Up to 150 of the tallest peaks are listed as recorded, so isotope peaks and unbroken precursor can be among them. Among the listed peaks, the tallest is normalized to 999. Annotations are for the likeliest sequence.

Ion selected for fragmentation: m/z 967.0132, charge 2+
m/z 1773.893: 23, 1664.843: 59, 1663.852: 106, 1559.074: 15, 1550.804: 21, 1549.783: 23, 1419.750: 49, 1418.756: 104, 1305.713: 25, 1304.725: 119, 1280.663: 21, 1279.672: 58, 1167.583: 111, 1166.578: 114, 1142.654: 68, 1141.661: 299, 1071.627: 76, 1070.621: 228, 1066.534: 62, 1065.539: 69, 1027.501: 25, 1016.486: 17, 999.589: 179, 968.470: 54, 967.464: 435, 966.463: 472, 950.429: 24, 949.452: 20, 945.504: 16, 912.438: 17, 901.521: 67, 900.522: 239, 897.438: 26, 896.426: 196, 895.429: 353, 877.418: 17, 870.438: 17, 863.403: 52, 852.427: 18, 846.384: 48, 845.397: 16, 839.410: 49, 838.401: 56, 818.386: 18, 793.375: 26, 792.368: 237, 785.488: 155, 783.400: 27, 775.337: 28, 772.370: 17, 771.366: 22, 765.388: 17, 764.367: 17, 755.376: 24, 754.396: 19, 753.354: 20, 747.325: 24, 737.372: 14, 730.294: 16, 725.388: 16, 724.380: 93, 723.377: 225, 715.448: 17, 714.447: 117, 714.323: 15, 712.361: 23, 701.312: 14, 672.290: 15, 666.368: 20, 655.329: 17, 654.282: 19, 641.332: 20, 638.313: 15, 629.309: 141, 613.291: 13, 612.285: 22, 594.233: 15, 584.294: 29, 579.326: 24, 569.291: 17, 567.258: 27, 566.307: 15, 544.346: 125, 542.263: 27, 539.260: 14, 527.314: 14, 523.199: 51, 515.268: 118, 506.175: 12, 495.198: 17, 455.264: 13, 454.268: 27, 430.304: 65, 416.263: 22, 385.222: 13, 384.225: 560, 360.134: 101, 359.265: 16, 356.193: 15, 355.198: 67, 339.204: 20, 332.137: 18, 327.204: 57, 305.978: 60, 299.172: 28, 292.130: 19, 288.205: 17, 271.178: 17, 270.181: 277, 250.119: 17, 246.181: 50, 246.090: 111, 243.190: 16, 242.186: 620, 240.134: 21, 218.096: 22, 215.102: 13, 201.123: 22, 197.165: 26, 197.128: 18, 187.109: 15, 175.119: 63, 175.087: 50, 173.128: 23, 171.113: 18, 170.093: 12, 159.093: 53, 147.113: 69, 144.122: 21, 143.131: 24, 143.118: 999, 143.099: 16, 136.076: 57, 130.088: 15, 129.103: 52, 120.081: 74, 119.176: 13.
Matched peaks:
  129.103 y1-H2O
  130.088 y1-NH3
  136.076 immonium Y
  143.118 a1
  144.122 a1 M+1
  147.113 y1
  171.113 b1
  187.109 internal VD-CO
  215.102 internal VD
  218.096 internal NM-CO
  242.186 a2
  243.190 a2 M+1
  246.090 internal NM
  246.181 y2
  270.181 b2
  299.172 internal INA
  356.193 internal AGIN
  359.265 y3
  360.134 internal NMN
  384.225 b3
  430.304 y4
  515.268 b4
  523.199 internal NMNY
  527.314 y5-NH3
  544.346 y5
  612.285 b5-NH3
  613.291 b5-NH3 M+1
  629.309 b5
  714.447 y7
  715.448 y7 M+1
  775.337 b6-NH3
  785.488 y8
  792.368 b6
  793.375 b6 M+1
  845.397 b7-H2O
  846.384 b7-NH3
  863.403 b7
  900.522 y9
  901.521 y9 M+1
  999.589 y10
  1016.486 b9-NH3
  1070.621 y11
  1071.627 y11 M+1
  1141.661 y12
  1304.725 y13
  1418.756 y14
  1419.750 y14 M+1
  1663.852 y16
  1664.843 y16 M+1
Possible identities:
  [Carbamidomethyl]-IVNMNYAAVDAGINALVK [fairly confident, 85%]
PTMs: carbamidomethylation on the N-terminus
Chemical formula: C85H141N23O26S
Calculated monoisotopic mass: 1932.0139 Da
Precursor error: -1.1 ppm
Explained intensity: 59%
Backbone bonds with an ion: 16 of 17
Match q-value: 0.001
From protein: Pyruvate:ferredoxin oxidoreductase (pfo, Q183B6)
Measured neutral mass: 1932.012 Da

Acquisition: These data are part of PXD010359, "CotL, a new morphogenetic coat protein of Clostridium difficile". Taxonomy: Clostridioides difficile 630. Proteins were cut into peptides with trypsin. Setup: Q Exactive HF, HCD.